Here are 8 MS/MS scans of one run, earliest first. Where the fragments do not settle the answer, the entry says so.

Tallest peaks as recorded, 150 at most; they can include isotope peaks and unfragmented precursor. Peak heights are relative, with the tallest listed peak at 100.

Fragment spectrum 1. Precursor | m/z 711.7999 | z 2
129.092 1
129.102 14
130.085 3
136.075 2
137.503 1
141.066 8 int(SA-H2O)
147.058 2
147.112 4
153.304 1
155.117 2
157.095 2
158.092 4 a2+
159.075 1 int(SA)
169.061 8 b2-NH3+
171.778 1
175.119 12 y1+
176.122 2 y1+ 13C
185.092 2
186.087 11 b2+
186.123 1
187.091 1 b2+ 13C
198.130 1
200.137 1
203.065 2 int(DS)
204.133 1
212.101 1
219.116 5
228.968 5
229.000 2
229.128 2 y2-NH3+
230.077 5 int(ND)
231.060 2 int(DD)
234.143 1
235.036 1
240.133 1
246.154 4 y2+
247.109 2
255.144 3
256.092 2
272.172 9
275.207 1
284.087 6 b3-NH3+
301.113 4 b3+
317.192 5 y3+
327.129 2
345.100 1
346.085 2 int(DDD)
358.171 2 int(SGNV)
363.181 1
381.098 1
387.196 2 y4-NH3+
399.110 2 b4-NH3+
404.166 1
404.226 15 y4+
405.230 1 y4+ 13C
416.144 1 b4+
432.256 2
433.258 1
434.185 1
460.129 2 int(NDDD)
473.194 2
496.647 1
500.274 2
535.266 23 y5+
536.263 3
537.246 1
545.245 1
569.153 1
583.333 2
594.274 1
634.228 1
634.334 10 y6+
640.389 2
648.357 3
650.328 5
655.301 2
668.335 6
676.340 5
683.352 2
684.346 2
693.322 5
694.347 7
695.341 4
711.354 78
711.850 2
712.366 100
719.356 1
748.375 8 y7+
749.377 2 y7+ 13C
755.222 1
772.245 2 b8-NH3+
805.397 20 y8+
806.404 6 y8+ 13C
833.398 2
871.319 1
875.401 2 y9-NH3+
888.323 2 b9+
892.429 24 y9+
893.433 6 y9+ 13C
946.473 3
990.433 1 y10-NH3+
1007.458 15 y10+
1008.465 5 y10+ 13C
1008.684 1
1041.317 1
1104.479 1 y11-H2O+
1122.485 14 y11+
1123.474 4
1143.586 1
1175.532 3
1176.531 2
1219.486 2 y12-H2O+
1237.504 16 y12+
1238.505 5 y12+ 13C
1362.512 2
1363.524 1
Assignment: ANDDDSGNVMSAAR
Match probability: 0.99
Runners-up: none found
Mass error: +0.8 ppm
Intensity explained: 43%

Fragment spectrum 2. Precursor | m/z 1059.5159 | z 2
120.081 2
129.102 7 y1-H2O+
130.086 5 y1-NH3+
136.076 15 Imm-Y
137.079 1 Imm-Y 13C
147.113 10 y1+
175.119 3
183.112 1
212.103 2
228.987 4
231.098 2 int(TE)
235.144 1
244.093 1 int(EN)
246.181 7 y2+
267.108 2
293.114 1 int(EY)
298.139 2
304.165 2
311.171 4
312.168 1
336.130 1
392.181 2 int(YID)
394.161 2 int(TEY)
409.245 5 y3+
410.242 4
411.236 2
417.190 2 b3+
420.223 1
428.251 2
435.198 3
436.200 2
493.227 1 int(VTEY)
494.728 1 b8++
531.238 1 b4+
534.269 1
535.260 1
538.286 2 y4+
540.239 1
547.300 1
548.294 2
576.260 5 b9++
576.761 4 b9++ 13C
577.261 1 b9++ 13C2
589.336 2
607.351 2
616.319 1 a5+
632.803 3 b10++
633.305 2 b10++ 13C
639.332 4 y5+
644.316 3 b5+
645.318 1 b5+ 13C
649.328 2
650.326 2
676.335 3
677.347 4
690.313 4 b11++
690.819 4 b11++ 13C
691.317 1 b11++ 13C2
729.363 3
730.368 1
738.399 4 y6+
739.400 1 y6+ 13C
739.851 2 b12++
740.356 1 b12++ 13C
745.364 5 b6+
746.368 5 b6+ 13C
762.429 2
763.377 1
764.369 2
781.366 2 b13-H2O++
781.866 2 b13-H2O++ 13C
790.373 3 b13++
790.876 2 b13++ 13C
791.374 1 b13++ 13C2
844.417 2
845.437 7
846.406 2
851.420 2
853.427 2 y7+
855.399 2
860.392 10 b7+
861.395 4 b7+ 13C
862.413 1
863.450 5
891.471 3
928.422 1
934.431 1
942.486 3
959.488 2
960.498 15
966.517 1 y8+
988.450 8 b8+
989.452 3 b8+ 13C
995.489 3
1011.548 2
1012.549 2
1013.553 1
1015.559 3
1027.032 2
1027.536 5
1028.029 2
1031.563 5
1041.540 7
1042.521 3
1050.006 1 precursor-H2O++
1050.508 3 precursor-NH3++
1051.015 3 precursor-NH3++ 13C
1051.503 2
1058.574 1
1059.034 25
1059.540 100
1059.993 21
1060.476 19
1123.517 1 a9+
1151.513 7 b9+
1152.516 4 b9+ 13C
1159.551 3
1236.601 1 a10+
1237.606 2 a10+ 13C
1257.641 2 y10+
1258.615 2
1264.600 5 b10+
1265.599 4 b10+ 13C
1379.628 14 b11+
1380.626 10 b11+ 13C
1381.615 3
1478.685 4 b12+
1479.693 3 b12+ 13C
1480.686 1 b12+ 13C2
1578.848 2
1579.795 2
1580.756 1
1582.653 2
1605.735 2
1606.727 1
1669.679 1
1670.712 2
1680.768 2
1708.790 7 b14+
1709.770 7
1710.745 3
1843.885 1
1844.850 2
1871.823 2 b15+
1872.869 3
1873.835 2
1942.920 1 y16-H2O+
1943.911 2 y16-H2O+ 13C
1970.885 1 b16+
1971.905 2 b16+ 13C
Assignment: RMENITDQYIDVTEYVK via the M+1 peak
Match probability: 0.99
Runners-up: none found
Intensity explained: 40%

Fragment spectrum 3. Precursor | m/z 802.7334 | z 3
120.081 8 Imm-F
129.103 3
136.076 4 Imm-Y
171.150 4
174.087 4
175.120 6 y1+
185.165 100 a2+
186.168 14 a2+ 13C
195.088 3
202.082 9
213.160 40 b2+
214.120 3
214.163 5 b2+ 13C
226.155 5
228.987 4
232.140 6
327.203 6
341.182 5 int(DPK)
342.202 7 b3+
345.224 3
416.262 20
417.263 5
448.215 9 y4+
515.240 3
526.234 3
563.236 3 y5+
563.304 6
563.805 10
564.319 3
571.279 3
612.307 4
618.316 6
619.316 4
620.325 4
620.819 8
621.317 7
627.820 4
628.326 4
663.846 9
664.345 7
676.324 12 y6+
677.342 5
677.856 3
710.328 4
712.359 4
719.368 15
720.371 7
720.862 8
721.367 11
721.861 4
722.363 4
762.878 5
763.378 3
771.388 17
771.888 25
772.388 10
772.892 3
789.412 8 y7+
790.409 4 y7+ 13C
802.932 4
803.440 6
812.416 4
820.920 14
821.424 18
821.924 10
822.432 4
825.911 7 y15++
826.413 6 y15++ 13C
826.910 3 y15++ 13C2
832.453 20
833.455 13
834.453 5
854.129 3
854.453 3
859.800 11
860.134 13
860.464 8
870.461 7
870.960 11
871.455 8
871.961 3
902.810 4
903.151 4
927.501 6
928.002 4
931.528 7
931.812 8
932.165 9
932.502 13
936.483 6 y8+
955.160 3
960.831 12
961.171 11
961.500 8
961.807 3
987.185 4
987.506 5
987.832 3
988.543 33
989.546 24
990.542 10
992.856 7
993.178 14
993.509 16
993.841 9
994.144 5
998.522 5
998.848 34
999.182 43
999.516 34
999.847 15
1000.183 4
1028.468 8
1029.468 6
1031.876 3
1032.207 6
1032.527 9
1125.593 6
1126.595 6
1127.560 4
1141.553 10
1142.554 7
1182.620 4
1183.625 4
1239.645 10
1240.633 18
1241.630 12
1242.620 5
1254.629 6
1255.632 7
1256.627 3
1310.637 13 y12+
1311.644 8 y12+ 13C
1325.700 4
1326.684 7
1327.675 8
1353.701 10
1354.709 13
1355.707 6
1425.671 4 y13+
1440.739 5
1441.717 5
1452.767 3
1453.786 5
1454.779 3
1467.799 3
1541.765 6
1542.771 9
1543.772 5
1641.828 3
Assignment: LVEIGEDPKDPGGYFIIN[Deamidated]GSER
Match probability: 0.98
Runners-up: none found
Mass error: +1.4 ppm
Intensity explained: 21%

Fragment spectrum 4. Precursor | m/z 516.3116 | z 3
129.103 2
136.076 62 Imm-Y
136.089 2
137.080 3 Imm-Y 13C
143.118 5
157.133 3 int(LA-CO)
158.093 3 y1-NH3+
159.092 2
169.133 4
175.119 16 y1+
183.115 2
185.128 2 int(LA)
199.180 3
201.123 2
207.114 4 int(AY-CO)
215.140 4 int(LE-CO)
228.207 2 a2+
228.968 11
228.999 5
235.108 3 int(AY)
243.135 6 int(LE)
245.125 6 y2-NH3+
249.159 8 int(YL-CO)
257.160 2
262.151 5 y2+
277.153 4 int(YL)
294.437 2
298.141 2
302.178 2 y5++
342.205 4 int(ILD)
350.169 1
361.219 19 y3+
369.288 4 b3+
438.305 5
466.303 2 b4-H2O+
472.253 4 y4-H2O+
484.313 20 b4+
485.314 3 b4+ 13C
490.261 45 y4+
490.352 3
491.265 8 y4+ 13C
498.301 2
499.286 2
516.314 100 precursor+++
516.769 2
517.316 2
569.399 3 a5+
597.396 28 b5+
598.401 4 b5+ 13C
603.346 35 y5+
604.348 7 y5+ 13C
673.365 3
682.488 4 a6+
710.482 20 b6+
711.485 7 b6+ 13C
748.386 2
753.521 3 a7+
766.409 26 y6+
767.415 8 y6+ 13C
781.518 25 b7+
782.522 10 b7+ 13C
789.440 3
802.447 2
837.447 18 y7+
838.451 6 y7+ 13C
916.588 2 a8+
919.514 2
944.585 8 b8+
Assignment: K[Methyl]ILDLLAYLEVSR
Match probability: 0.85
Runners-up: none found
Mass error: -0.0 ppm
Intensity explained: 89%

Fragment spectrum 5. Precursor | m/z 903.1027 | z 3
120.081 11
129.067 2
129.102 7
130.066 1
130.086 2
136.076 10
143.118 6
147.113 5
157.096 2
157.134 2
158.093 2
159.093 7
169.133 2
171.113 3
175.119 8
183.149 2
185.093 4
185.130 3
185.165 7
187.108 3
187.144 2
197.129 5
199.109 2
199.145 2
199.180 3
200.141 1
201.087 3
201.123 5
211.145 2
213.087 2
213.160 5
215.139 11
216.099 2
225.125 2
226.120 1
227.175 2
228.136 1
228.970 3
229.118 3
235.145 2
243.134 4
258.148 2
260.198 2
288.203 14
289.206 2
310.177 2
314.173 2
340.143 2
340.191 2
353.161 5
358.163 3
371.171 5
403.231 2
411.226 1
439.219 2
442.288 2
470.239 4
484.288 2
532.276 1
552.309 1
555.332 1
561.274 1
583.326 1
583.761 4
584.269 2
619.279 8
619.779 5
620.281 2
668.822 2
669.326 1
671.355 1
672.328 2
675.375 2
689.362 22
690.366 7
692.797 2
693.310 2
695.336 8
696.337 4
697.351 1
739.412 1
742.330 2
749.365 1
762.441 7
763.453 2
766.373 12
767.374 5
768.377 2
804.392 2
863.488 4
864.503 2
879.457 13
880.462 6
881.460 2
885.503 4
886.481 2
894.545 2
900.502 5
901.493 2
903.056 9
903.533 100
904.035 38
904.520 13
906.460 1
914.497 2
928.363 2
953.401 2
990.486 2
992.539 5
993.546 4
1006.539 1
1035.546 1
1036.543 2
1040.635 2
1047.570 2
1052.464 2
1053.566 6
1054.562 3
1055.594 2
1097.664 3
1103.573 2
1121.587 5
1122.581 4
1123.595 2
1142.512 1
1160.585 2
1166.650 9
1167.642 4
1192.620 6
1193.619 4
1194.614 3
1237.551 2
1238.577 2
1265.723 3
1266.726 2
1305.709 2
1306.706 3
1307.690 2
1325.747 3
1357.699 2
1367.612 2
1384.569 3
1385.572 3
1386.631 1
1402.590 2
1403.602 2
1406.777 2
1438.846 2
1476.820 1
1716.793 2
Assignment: no reliable match

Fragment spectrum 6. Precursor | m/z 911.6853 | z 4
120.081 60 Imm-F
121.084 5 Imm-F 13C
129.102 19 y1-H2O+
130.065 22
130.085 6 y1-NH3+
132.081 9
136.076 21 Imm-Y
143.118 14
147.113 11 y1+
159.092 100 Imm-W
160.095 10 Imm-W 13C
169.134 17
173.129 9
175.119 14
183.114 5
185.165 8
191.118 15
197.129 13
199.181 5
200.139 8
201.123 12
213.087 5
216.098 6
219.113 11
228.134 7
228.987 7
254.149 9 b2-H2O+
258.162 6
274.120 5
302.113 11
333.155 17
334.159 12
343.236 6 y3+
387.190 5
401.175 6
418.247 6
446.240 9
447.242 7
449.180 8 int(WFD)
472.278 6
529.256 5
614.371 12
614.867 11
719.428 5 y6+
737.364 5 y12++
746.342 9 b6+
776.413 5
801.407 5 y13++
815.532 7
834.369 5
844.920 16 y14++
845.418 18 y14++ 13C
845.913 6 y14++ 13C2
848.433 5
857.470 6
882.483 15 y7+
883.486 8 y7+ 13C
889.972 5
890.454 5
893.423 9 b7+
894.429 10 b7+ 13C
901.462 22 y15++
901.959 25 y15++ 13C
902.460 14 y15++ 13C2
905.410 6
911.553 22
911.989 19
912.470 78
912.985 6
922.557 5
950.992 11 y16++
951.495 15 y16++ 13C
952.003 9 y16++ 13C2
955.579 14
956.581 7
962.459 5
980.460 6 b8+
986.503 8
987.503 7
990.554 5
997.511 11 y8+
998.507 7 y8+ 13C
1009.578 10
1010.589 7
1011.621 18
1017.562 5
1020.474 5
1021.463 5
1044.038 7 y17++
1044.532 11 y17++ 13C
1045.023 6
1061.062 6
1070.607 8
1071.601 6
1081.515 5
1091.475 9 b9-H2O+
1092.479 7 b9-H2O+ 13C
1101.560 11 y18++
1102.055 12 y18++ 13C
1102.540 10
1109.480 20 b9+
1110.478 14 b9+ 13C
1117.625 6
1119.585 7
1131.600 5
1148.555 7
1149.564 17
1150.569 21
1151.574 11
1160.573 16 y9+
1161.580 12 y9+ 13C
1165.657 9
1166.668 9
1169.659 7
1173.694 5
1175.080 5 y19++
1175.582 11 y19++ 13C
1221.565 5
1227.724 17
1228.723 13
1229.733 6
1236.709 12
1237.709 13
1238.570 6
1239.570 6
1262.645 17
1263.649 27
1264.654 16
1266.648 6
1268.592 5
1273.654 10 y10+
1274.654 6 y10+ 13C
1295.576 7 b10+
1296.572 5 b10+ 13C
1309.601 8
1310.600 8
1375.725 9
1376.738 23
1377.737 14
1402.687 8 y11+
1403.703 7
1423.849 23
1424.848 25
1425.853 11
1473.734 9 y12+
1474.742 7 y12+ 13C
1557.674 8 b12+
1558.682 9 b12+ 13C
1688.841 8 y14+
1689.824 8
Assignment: EK[Methyl]WSSNFSEWFDWVISQAEIYDYGRYPVK
Match probability: 0.65
Runners-up: E[Methyl]KWSSNFSEWFDWVISQAEIYDYGRYPVK (0.20)

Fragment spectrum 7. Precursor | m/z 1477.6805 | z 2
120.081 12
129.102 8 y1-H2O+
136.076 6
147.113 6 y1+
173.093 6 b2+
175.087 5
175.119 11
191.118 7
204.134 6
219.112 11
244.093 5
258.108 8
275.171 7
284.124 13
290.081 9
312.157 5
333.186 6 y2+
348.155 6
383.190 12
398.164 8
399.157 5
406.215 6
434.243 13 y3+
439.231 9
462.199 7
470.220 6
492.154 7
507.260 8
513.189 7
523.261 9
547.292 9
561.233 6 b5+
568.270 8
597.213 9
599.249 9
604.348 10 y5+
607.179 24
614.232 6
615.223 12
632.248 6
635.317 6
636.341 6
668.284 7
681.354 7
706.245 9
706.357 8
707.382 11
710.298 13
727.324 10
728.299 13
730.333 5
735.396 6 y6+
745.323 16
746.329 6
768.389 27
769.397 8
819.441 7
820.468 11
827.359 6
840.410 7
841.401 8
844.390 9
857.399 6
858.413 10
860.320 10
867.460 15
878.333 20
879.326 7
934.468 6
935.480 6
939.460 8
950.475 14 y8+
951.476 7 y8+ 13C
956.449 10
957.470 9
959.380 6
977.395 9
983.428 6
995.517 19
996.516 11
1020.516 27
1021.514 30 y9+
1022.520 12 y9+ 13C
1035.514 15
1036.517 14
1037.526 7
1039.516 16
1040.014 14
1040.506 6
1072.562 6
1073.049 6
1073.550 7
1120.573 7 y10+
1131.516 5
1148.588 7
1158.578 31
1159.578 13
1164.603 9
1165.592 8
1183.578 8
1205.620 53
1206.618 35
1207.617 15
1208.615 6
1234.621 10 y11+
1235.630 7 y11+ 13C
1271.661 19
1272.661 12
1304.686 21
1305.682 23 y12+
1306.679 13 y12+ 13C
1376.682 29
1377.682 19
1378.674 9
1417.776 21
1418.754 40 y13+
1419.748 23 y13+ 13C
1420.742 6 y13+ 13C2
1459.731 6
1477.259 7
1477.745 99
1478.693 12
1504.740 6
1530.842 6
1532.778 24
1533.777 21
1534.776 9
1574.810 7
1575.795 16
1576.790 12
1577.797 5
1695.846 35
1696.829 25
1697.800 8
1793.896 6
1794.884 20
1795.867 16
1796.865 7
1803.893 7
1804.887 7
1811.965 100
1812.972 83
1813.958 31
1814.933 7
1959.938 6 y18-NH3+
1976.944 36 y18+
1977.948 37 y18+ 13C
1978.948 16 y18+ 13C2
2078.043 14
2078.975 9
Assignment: TAVC[Carbamidomethyl]EWEVPSMQDLANVASQMGITWK via the M+3 peak
Match probability: 0.80
Runners-up: TAVC[Carbamidomethyl]EWEVPSMQ[Deamidated]DLANVASQMGITWK via the M+2 peak (0.10)

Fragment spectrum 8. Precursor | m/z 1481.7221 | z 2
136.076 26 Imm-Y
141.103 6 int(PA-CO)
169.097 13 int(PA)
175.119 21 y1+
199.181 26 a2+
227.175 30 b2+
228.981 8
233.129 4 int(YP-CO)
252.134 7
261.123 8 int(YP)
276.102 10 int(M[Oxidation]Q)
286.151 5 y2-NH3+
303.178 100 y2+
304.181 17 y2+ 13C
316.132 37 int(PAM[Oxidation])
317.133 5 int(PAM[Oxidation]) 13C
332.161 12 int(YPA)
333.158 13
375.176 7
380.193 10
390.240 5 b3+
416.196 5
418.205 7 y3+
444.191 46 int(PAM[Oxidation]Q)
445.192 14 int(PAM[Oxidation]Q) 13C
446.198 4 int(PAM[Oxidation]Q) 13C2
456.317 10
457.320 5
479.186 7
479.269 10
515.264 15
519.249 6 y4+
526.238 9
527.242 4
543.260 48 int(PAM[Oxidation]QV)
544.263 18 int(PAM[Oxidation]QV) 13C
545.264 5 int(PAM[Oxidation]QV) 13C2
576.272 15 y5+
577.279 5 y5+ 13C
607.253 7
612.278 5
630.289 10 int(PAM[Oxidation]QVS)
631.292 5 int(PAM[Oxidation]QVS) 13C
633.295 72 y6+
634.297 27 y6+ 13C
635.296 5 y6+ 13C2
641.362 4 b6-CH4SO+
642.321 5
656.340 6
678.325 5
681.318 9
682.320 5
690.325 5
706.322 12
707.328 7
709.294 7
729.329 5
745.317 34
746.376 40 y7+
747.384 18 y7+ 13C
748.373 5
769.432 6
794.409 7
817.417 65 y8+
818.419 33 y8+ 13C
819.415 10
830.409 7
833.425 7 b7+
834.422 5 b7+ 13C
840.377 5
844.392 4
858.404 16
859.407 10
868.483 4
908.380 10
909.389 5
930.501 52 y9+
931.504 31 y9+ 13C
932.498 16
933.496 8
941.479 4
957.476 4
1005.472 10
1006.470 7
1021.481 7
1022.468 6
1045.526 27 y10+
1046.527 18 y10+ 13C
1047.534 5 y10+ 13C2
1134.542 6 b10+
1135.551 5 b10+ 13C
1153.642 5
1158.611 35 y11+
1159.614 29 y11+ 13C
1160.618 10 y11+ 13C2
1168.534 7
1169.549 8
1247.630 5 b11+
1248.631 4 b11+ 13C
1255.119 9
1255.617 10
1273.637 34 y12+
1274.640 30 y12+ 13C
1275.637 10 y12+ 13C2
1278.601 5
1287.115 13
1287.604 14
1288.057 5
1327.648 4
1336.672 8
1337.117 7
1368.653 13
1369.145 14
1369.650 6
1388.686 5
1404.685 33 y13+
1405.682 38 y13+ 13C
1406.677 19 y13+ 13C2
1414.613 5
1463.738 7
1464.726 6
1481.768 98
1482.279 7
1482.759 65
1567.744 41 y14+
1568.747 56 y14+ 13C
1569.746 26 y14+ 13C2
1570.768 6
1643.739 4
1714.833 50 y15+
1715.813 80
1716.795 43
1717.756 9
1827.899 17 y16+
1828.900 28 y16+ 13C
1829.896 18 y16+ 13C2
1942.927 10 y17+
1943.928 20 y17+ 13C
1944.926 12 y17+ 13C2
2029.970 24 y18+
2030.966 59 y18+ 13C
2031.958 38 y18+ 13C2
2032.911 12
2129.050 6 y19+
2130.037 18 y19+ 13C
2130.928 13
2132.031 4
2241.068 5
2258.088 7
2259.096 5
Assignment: LIYPAM[Oxidation]QVSDIFYMDLDIALGGTDQR via the M+1 peak
Match probability: 0.95
Runners-up: none found
Intensity explained: 64%

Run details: Sample details: organism: Metallosphaera javensis; material: whole cells; treatment: none (host monoculture). Digestion: trypsin. Note that the data were acquired on Orbitrap Exploris 480 with HCD fragmentation.